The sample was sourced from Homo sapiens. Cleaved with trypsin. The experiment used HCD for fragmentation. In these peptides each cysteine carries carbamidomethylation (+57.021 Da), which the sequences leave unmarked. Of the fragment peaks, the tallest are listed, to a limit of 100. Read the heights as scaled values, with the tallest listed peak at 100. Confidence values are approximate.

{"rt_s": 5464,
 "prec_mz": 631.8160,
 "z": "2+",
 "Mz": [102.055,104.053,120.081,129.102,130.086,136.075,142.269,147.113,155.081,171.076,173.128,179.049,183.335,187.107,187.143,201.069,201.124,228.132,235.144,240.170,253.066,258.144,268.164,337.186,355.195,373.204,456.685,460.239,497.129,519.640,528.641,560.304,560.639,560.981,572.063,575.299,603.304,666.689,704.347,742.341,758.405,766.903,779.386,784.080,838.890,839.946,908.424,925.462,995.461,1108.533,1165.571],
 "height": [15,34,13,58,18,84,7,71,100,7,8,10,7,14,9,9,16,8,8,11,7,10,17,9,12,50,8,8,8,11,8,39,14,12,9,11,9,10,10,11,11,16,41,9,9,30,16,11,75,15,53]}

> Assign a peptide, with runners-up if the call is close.
PGISEFATSPEK
Confidence: 0.99

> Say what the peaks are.
147.11 [y1], 373.20 [y3], 460.24 [y4], 779.39 [y7], 908.42 [y8], 995.46 [y9], 1108.53 [y10], 1165.57 [y11], 155.08 [b2], 268.16 [b3], 355.20 [b4], 129.10 [y1-H2O], 130.09 [y1-NH3], 258.14 [y2-H2O], 337.19 [b4-H2O], 240.17 [a3], 173.13 [int(IS-CO)], 201.12 [int(IS)], 102.06 [imm(E)], 120.08 [imm(F)]

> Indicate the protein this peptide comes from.
Ectonucleoside triphosphate diphosphohydrolase 4 (ENTPD4, Q9Y227), residues 137 to 148.

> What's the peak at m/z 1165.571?
mz=1165.571; ion=y11; description=the last 11 residues (GISEFATSPEK), charge 1+

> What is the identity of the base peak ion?
That's b2 at m/z 155.081, in other words the first 2 residues (PG), charge 1+.

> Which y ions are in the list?
y1, y3, y4, y7, y8, y9, y10 and y11.